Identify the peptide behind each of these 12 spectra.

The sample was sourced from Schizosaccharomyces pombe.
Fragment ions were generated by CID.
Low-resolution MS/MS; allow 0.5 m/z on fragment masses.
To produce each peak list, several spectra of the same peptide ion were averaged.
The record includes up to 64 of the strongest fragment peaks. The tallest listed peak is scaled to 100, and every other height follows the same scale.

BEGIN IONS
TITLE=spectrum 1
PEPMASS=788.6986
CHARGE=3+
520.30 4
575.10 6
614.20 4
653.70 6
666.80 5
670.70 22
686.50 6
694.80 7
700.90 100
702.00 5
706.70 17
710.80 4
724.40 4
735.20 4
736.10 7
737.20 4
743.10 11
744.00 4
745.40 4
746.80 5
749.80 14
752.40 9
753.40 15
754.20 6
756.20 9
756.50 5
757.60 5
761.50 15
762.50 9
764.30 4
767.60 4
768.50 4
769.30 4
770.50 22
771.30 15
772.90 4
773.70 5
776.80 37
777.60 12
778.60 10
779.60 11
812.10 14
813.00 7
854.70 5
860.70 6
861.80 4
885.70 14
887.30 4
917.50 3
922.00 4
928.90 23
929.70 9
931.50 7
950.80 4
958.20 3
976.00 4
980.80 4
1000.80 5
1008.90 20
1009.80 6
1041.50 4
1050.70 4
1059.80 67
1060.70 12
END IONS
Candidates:
1) VFTC[Carbamidomethyl]SFTTDESTAFHLAASGSK: secure, 99%
Fragment annotation: y6 (520.30) | y20-18^3 (700.90) | y8-18 or y15-18^2 (752.40) | y8-17 (753.40) | y15^2 (761.50) | y8 (770.50) | y16^2 (812.10) | y17^2 (885.70) | y9 (917.50) | y18^2 (928.90) | y19^2 (1008.90) | y20^2 (1059.80)

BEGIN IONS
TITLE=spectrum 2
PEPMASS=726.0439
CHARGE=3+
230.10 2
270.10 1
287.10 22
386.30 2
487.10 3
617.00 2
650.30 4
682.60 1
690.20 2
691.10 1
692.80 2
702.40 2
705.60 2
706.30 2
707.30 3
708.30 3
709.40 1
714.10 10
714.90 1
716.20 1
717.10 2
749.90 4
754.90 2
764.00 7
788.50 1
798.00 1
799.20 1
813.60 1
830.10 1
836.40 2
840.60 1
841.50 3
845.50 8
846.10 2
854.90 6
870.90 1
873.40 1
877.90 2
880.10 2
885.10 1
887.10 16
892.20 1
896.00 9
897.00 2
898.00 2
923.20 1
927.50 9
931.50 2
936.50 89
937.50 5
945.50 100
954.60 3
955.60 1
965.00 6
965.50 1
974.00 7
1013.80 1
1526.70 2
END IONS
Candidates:
1) YSILSIEDLIHEIYTVGPN: probable, 90%
Fragment annotation: y2 (230.10) | y3 (287.10) | y4 (386.30) | y5 (487.10) | y6 (650.30) | b12^2 (707.30) | b13-18^2 (754.90) | b13^2 (764.00) | y15-18^2 (841.50) | b14^2 (845.50) | b15-18^2 (887.10) | b15^2 (896.00) | y16-18^2 (898.00) | b16-18^2 (936.50) | b16^2 (945.50) | y17-18^2 (954.60) | b17-18^2 (965.00) | b17^2 (974.00)

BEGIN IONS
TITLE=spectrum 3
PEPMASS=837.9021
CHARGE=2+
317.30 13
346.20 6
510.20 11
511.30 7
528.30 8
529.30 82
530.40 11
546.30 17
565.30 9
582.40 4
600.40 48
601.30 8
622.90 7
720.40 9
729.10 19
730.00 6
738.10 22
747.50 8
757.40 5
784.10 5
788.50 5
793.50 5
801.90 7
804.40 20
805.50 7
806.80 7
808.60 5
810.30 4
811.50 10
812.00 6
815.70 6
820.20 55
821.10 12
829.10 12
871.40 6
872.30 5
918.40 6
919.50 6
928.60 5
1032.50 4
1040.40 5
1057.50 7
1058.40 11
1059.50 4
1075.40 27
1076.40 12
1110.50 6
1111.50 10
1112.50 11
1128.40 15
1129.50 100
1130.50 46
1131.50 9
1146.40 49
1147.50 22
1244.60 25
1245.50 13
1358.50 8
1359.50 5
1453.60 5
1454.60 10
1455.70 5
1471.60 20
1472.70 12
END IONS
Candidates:
1) VTTEDPNNGFAPDIGK: secure, 99%
Fragment annotation: y3 (317.30) | b5-18 (528.30) | y5 (529.30) | y5 M+1 (530.40) | b5 (546.30) | y11^2 (565.30) | y6-18 (582.40) | y6 (600.40) | y6 M+1 (601.30) | y12^2 (622.90) | y14^2 (738.10) | y7 (747.50) | b7 (757.40) | y15^2 (788.50) | y8 (804.40) | y8 M+1 (805.50) | parent-18^2 (829.10) | b8 (871.40) | y9 (918.40) | b9 (928.60) | y10 (1032.50) | b10-18 (1057.50) | b10-17 (1058.40) | b10-17 M+1 (1059.50) | b10 (1075.40) | b10 M+1 (1076.40) | y11-18 (1111.50) | y11-17 (1112.50) | b11-18 (1128.40) | y11 (1129.50) | y11 M+1 (1130.50) | b11 (1146.40) | b11 M+1 (1147.50) | y12 (1244.60) | y12 M+1 (1245.50) | b13 (1358.50) | b13 M+1 (1359.50) | b14-18 (1453.60) | b14-17 (1454.60) | b14-17 M+1 (1455.70) | b14 (1471.60) | b14 M+1 (1472.70)

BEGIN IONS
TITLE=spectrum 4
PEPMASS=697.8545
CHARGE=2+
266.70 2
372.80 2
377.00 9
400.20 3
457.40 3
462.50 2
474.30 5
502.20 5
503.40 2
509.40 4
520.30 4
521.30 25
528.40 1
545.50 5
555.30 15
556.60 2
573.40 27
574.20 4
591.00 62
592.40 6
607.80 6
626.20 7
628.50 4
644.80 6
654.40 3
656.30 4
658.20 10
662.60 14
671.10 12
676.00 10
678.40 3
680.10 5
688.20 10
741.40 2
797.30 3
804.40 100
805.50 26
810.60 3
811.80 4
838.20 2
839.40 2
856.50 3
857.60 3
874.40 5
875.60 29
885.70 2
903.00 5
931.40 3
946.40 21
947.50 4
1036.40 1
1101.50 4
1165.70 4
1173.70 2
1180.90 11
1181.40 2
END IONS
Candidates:
1) TISM[Oxidation]AAPSVGGIM[Oxidation]K: secure, 99%
Fragment annotation: b5-18 (502.20) | b5 (520.30) | y5 (521.30) | b6-18 (573.40) | y12^2 (591.00) | b7 (688.20) | y8 (804.40) | y8 M+1 (805.50) | b9-18 (856.50) | b9 (874.40) | y9 (875.60) | b10 (931.40) | y10 (946.40) | y10 M+1 (947.50) | b12 (1101.50)

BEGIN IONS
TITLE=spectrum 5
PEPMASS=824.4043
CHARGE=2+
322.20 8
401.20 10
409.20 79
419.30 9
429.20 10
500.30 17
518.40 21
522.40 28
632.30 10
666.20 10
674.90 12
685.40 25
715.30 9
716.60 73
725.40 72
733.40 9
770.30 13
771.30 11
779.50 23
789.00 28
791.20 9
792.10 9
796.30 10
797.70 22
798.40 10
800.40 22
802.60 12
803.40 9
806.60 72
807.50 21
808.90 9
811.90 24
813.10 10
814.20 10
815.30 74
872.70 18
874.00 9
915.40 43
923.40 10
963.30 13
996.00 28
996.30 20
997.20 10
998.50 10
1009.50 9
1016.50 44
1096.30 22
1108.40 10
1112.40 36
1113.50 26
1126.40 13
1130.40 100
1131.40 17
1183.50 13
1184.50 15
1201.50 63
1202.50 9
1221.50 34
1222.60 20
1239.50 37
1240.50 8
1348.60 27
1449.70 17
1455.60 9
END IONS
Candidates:
1) VVTFANTDDYISFR: secure, 99%
Fragment annotation: y2 (322.20) | y3 (409.20) | a4 (419.30) | b4-18 (429.20) | b5-18 (500.30) | b5 (518.40) | y4 (522.40) | b6 (632.30) | y11^2 (674.90) | y5 (685.40) | b7-18 (715.30) | y12^2 (725.40) | b7 (733.40) | y6 (800.40) | parent-18^2 (815.30) | y7 (915.40) | b9 (963.30) | y8 (1016.50) | b10-18 (1108.40) | b10 (1126.40) | y9 (1130.40) | y9 M+1 (1131.40) | y10-18 (1183.50) | y10-17 (1184.50) | y10 (1201.50) | y10 M+1 (1202.50) | b11-18 (1221.50) | b11-18 M+1 (1222.60) | b11 (1239.50) | b11 M+1 (1240.50) | y11 (1348.60) | y12 (1449.70) | b13-18 (1455.60)

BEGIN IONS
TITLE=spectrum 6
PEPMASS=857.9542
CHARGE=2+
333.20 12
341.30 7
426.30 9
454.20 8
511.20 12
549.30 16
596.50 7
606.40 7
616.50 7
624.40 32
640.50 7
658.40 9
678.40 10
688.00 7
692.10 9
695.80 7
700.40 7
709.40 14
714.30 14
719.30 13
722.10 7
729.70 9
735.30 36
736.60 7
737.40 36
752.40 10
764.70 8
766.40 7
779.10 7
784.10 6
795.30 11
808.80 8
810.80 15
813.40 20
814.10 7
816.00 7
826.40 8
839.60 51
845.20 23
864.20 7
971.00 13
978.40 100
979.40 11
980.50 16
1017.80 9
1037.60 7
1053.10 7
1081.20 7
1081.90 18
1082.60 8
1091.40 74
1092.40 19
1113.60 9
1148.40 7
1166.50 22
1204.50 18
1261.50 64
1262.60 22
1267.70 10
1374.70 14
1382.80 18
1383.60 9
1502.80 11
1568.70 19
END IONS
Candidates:
1) VLGALGLIDQGETDWK: secure, 99%
Fragment annotation: y2 (333.20) | b4 (341.30) | a5 (426.30) | b5 (454.20) | b6 (511.20) | y4 (549.30) | b7-18 (606.40) | b7 (624.40) | y5 (678.40) | y12^2 (688.00) | a8 (709.40) | y13-18^2 (714.30) | y6 (735.30) | b8 (737.40) | y15^2 (808.80) | y8 (978.40) | y8 M+1 (979.40) | b10 (980.50) | b11 (1037.60) | y9 (1091.40) | y9 M+1 (1092.40) | b12 (1166.50) | y10 (1204.50) | y11 (1261.50) | y11 M+1 (1262.60) | b13 (1267.70) | y12 (1374.70) | y14 (1502.80) | b15 (1568.70)

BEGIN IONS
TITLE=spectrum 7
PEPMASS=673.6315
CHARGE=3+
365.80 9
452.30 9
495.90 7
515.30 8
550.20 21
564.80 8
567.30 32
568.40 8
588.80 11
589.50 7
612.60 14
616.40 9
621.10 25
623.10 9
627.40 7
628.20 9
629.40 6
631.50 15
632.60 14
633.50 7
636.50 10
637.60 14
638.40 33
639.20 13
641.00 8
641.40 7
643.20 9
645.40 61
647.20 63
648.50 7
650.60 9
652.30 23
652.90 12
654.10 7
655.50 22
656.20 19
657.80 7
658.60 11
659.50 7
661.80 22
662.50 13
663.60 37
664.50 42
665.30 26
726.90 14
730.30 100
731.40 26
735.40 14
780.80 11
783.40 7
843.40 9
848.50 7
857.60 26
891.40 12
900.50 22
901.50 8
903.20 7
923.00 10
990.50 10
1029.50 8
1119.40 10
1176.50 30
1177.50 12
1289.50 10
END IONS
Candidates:
1) TGM[Oxidation]PFDPEVEGIYDNYR: secure, 99%
Fragment annotation: y5^2 (365.80) | y3 (452.30) | b9^2 (495.90) | y8^2 (515.30) | b5 or y4-17 (550.20) | y9^2 (564.80) | y4 (567.30) | y4 M+1 (568.40) | b11^2 (588.80) | b12-18^2 (636.50) | b12^2 (645.40) | b6-18 (647.20) | y5 (730.30) | y5 M+1 (731.40) | y12^2 (735.40) | y6 (843.40) | y14-18^2 (848.50) | y14^2 (857.60) | b8 (891.40) | y7 (900.50) | y7 M+1 (901.50) | b16^2 (923.00) | b9 (990.50) | y8 (1029.50) | b10 (1119.40) | b11 (1176.50) | b11 M+1 (1177.50) | b12 (1289.50)

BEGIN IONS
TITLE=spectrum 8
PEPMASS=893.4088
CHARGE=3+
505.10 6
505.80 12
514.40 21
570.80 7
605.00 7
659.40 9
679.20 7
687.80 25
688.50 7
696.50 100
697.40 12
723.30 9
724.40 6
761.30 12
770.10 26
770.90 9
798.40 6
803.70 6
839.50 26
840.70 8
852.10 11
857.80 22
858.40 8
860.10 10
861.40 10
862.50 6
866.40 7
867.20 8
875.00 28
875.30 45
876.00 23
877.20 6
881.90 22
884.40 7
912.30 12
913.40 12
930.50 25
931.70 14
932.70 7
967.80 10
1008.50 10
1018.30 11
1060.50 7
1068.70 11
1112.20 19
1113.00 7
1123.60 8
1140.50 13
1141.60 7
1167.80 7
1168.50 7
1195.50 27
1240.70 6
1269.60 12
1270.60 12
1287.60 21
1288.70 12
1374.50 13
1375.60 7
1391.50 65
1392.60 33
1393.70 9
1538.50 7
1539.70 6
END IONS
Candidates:
1) TPEQSTTANPLFPGNDFSDFNNHK: secure, 99%
Fragment annotation: b10^2 (514.40) | y5 (659.40) | y18^3 (679.20) | y12^2 (696.50) | y13^2 (770.10) | b8-18 (798.40) | y7 (861.40) | y7 M+1 (862.50) | y15^2 (875.30) | b9-18 (912.30) | b9-17 (913.40) | b9 (930.50) | y17^2 (967.80) | y8 (1008.50) | y18^2 (1018.30) | y19^2 (1068.70) | y20^2 (1112.20) | y9 (1123.60) | b11 (1140.50) | b11 M+1 (1141.60) | y22^2 (1240.70) | b12-18 (1269.60) | b12 (1287.60) | b12 M+1 (1288.70) | y12-17 (1374.50) | y12-17 M+1 (1375.60) | y12 (1391.50) | y12 M+1 (1392.60) | y13 (1538.50) | y13 M+1 (1539.70)

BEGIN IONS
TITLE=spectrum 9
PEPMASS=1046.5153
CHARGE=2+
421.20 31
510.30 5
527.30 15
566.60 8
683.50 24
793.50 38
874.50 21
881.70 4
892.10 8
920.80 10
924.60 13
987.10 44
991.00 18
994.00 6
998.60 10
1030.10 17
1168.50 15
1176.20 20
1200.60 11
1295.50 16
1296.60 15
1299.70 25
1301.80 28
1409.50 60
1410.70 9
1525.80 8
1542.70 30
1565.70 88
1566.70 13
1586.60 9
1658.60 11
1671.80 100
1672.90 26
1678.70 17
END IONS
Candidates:
1) VNEAIGVLQEFVDQEPGFT: secure, 99%
Fragment annotation: y4 (421.20) | b5-17 (510.30) | b5 (527.30) | b7 (683.50) | y7 (793.50) | b9 (924.60) | y10 (1168.50) | b11 (1200.60) | y11 (1296.60) | b12 (1299.70) | y12 (1409.50) | y12 M+1 (1410.70) | b14-17 (1525.80) | b14 (1542.70) | y14 (1565.70) | y14 M+1 (1566.70) | b15 (1671.80) | b15 M+1 (1672.90) | y15 (1678.70)

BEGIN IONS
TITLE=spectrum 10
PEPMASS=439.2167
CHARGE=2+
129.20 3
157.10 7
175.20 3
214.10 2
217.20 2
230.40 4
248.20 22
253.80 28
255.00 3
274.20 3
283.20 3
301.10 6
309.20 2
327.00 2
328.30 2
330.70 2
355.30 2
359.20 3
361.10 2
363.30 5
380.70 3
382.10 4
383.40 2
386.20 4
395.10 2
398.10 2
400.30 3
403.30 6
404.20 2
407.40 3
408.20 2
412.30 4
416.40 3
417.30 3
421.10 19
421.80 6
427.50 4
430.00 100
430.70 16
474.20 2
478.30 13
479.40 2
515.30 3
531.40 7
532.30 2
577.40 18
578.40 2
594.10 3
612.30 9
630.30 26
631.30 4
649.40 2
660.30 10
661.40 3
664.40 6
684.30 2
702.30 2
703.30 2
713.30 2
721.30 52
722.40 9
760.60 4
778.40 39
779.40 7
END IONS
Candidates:
1) VGGSVDDTK: secure, 99%
Fragment annotation: b2 (157.10) | y2 (248.20) | b4-18 (283.20) | b4 (301.10) | y3 (363.30) | b5 (400.30) | parent-18^2 (430.00) | y4 (478.30) | y4 M+1 (479.40) | b6 (515.30) | y5 (577.40) | y5 M+1 (578.40) | b7-18 (612.30) | b7 (630.30) | b7 M+1 (631.30) | y6 (664.40) | b8-18 (713.30) | y7 (721.30) | y7 M+1 (722.40) | y8 (778.40) | y8 M+1 (779.40)

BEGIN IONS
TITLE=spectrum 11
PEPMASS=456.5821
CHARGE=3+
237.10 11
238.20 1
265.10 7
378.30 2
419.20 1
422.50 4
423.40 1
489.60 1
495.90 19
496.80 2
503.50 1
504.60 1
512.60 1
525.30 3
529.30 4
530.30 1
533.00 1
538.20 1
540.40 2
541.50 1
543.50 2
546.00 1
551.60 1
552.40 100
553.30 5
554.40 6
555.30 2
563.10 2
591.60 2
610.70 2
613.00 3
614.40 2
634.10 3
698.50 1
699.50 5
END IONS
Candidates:
1) TYLFGGSIPERK: probable, 90%
Fragment annotation: a2 (237.10) | b2 (265.10) | y8^2 (422.50) | y9^2 (495.90) | b4 (525.30) | y4 (529.30) | y4 M+1 (530.30) | y10^2 (552.40) | a5 (554.40) | y11^2 (634.10)

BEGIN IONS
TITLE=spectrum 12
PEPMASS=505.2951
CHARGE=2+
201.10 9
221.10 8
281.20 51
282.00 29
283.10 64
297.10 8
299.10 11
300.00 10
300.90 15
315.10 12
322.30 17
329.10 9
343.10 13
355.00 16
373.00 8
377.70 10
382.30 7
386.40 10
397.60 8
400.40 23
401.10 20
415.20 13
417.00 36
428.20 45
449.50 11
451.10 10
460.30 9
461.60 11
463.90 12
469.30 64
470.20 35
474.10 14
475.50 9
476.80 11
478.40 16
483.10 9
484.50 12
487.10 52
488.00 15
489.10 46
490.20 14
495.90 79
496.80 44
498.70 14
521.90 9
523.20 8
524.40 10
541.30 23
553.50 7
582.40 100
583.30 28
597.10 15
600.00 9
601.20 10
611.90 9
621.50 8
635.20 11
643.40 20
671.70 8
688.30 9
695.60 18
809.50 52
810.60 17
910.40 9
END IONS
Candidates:
1) VTNIIFFR: secure, 99%
Fragment annotation: b2 (201.10) | b3-18 (297.10) | b3 (315.10) | y2 (322.30) | b4 (428.20) | y3 (469.30) | parent-18^2 (495.90) | b5-18 (523.20) | b5-17 (524.40) | b5 (541.30) | y4 (582.40) | y4 M+1 (583.30) | b6 (688.30) | y5 (695.60) | y6 (809.50) | y6 M+1 (810.60) | y7 (910.40)